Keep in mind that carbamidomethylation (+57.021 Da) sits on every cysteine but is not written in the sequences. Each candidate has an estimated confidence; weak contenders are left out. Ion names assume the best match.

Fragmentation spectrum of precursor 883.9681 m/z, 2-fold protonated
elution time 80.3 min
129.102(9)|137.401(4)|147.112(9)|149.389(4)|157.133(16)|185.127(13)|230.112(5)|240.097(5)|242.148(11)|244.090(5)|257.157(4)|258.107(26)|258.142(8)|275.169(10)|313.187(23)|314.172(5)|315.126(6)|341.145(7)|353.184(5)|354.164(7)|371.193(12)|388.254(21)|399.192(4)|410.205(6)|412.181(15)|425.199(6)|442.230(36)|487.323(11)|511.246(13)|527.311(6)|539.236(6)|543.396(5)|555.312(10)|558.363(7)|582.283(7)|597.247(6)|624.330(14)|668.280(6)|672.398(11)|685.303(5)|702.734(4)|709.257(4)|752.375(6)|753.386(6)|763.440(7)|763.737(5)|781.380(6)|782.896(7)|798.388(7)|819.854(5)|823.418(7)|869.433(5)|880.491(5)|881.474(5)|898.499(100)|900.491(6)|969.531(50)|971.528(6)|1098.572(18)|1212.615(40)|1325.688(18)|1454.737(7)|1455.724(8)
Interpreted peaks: 898.50 -> y8; 969.53 -> y9; 1212.62 -> y11; 442.23 -> b4; 258.11 -> int. QE; 313.19 -> b3; 388.25 -> y3; 1325.69 -> y12; 1098.57 -> y10; 157.13 -> a2; 412.18 -> int. NEAP; 624.33 -> int. PENAVL; 185.13 -> b2; 511.25 -> int. PENAV; 371.19 -> int. LQE; 672.40 -> y6; 242.15 -> int. LQ; 487.32 -> y4; 555.31 -> b5; 275.17 -> y2; 147.11 -> y1; 129.10 -> y1-H2O; 258.14 -> y2-NH3; 1454.74 -> y13; 798.39 -> b7; 341.15 -> int. PEN; 782.90 -> y14-H2O 2+; 558.36 -> y5; 425.20 -> b4-NH3; 781.38 -> b7-NH3; 315.13 -> int. NEA; 881.47 -> y8-NH3; 880.49 -> y8-H2O; 244.09 -> int. NE; 240.10 -> int. QE-H2O; 869.43 -> b8; 230.11 -> int. QE-CO
Ranking:
1. ALQELNEAPENAVLQK - confident
Chemical formula: C76H127N21O27
Theoretical neutral mass: 1765.9210 Da
Precursor mass error: +0.4 ppm
Bonds covered: 13 of 15
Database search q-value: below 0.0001
Source protein: ABC protein involved in RecA-independent precise excision of transposons (BATR1942_01285, A0ABN3Z5H3)
Residues: 104-119
Measured neutral mass: 1765.922 Da
Order taken from the database: A1-L2, P9-E10

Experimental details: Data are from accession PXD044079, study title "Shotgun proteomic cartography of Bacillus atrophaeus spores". Taxon: Bacillus atrophaeus ATCC 9372. Recorded for this sample: strain: ATCC 9372; material: spores; extract: SDS-PAGE single band, trypsin digest. Digestion enzyme: trypsin. Note that the instrument was Q Exactive HF.